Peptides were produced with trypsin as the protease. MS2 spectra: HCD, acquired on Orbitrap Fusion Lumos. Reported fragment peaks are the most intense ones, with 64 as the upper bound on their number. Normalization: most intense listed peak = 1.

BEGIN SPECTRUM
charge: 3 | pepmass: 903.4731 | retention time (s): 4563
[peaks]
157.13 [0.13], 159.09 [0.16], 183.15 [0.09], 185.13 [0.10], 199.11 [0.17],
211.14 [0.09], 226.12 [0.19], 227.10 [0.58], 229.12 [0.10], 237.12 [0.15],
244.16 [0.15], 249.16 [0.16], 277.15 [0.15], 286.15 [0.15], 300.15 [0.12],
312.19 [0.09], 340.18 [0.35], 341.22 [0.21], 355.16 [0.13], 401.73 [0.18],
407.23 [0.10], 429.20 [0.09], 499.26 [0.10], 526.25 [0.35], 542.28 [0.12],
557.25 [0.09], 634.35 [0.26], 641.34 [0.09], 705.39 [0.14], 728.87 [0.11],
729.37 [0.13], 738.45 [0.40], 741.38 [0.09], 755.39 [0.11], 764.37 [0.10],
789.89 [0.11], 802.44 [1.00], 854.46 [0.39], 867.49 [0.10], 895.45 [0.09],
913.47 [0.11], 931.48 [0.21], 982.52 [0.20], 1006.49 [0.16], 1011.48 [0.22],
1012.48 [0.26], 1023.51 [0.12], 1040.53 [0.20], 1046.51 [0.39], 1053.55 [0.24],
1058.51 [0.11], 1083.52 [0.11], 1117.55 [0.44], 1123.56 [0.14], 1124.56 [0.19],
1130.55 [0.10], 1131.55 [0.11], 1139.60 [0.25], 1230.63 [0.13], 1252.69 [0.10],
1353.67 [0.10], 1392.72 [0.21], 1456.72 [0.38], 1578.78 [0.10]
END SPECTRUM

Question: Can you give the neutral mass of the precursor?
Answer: Take the m/z, subtract 1.00728, multiply what remains by 3, and you get 2707.397 Da.

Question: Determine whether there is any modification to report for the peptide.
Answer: Yes - oxidation on M23.

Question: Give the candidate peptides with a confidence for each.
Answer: ALIDEVNVWVLPEIADEPAGGLM(ox)LK (confident)

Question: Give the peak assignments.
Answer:
802.44  y8
227.10  PE internal
1117.55  y11
738.45  y8-CH4SO
854.46  b8
1046.51  y10
1456.72  y14
340.18  LPE internal
526.25  PEIAD internal
634.35  y6
1139.60  b10
1053.55  y11-CH4SO
1392.72  y14-CH4SO
931.48  y9
1040.53  b9
982.52  y10-CH4SO
226.12  PAG internal
401.73  y8^2
199.11  PE-CO internal
159.09  Imm-W
286.15  VW internal
705.39  y7
355.16  EPAG internal
157.13  a2
729.37  y14^2 iso1
1230.63  y12
542.28  b5
300.15  IAD internal
1023.51  b9-NH3
728.87  y14^2
913.47  y9-H2O
755.39  b7
867.49  y9-CH4SO
1252.69  b11
499.26  VNVW internal
229.12  ID internal
185.13  b2
407.23  y3
211.14  LP internal
429.20  EIAD internal
183.15  LP-CO internal
641.34  b6

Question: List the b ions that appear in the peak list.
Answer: b2, b5, b6, b7, b8, b9, b10 and b11.

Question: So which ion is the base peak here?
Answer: At m/z 802.44 the ion is y8, which denotes the last 8 residues (PAGGLMLK), charge 1+.